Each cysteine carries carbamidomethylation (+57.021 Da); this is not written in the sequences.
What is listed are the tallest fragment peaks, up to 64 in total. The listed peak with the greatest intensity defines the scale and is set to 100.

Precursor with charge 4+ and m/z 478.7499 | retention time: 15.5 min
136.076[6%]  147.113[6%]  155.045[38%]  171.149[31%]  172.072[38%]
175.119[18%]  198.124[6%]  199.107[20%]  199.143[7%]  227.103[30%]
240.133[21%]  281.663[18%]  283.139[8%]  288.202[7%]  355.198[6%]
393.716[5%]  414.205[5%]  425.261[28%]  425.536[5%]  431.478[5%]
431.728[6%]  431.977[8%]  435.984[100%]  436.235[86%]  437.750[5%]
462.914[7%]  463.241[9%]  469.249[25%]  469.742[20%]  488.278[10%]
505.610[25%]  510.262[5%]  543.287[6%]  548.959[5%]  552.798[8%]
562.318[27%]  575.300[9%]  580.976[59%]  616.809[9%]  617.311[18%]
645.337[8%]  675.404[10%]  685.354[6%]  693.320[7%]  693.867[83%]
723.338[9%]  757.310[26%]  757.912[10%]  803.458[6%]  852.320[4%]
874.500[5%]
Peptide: GNPEKPGQETAQIHHIR
Posterior probability: 99%
Modified residues: none; Chemical formula: C81H130N28O26; Precursor mass error: -0.3 ppm; Matched intensity: 72%; Organism: Psylliodes chrysocephalus; Neutral mass: 1910.970 Da; Order not shown by the fragments: G1-N2, P3-E4, G7-Q8
Labelled peaks: y15++++ (435.98), y15++++ M+1 (436.24), y12++ (693.87), y15+++ (580.98), b2-NH3 (155.05), b2 (172.07), internal PE (227.10), y3 (425.26), y4 (562.32), y13+++ (505.61), internal PE-CO (199.11), y4++ (281.66), y1 (175.12), y13++ (757.91), y8++ (488.28), y5 (675.40), y9++ (552.80), y11++ (645.34), internal PGQ (283.14), y2 (288.20), y12+++ (462.91), y12-NH3++ (685.35), y6 (803.46), internal PEK (355.20), y7++ (437.75), y7 (874.50)

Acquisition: Material from Psylliodes chrysocephalus was analysed. Conditions of this sample: material: whole body, adult females (pool of 4). The digest was prepared with trypsin. Tandem mass spectra were obtained on Q Exactive by means of HCD fragmentation.